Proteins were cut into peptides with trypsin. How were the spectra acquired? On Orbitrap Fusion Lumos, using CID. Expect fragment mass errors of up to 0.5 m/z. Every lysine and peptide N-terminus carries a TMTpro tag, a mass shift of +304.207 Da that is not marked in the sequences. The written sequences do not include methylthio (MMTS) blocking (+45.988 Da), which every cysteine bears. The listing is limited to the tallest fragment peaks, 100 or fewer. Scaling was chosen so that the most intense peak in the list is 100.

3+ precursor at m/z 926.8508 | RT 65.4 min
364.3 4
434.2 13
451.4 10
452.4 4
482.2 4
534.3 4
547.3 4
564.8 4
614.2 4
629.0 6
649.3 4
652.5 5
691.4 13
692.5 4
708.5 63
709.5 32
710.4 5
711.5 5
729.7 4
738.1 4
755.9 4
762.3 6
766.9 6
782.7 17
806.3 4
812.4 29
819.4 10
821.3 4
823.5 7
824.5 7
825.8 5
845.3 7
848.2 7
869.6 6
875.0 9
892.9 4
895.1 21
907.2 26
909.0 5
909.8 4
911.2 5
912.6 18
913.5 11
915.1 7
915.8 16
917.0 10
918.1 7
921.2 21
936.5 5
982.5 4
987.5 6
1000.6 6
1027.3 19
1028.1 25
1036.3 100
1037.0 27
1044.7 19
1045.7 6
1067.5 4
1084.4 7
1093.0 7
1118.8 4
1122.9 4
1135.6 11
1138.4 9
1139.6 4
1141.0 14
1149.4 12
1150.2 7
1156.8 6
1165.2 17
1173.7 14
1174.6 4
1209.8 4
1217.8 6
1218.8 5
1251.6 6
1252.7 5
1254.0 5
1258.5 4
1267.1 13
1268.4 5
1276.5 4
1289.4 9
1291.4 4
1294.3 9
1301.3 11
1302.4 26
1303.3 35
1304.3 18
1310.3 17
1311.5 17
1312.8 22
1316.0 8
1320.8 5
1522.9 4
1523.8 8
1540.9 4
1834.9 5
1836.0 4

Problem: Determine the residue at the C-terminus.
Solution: Arginine, written R.

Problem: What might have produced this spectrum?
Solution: ETRPRPSQPSSLAMLDLLHVAR
Certainty: very high

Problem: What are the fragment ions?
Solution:
m/z 434.2: b1
m/z 482.2: y4
m/z 534.3: y9^2+
m/z 564.8: b7^2+
m/z 629.0: b8^2+
m/z 708.5: y6
m/z 709.5: y6 M+1
m/z 782.7: y21^3+
m/z 823.5: y7
m/z 869.6: y16^2+
m/z 921.2: precursor-H2O^3+
m/z 936.5: y8
m/z 1027.3: b16-H2O^2+
m/z 1036.3: b16^2+
m/z 1044.7: y19^2+
m/z 1067.5: y9
m/z 1138.4: y10
m/z 1139.6: y10 M+1
m/z 1149.4: b18^2+
m/z 1217.8: b19^2+
m/z 1251.6: y11
m/z 1252.7: y11 M+1
m/z 1267.1: b20^2+
m/z 1320.8: y12-H2O
m/z 1522.9: y14
m/z 1834.9: y17
m/z 1836.0: y17 M+1

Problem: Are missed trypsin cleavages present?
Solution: No.

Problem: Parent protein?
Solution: ALK tyrosine kinase receptor (ALK, Q9UM73), residues 1210 to 1231.

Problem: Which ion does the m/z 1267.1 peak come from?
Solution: The ion at m/z 1267.1 is b20^2+, corresponding to the first 20 residues (ETRPRPSQPSSLAMLDLLHV), charge 2+.

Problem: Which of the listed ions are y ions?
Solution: y4, y6, y7, y8, y9, y10, y11, y14, y16, y17, y19 and y21.